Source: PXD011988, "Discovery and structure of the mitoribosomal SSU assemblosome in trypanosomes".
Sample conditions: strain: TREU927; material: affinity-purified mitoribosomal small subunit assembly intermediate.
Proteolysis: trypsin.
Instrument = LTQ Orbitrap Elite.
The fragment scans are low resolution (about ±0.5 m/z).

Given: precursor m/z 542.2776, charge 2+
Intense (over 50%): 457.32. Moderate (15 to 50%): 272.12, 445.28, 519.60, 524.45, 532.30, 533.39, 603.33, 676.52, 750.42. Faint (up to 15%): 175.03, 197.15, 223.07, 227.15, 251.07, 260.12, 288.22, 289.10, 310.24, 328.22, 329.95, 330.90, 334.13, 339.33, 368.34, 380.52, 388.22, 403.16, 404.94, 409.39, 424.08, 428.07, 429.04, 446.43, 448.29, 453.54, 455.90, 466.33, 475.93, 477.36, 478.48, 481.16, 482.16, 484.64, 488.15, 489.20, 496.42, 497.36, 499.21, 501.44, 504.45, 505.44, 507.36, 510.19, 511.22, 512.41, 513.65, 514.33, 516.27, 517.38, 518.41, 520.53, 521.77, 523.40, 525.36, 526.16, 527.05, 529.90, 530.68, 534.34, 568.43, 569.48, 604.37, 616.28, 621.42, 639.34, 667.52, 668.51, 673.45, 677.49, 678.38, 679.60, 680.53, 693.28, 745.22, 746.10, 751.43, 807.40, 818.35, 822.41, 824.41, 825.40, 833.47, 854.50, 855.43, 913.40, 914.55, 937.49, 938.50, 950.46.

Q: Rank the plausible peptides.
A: GLYM(ox)SAGQLK (prob. 99%)

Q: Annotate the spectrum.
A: 260.12: y2; 334.13: b3; 388.22: y3; 445.28: y4; 446.43: y4 M+1; 448.29: y8-H2O++; 457.32: y8++; 481.16: b4; 482.16: b4 M+1; 516.27: y5; 517.38: y5 M+1; 533.39: parent-H2O++; 603.33: y6; 604.37: y6 M+1; 639.34: b6; 750.42: y7; 751.43: y7 M+1; 807.40: b8-NH3; 824.41: b8; 825.40: b8 M+1; 913.40: y8; 914.55: y8 M+1; 937.49: b9; 938.50: b9 M+1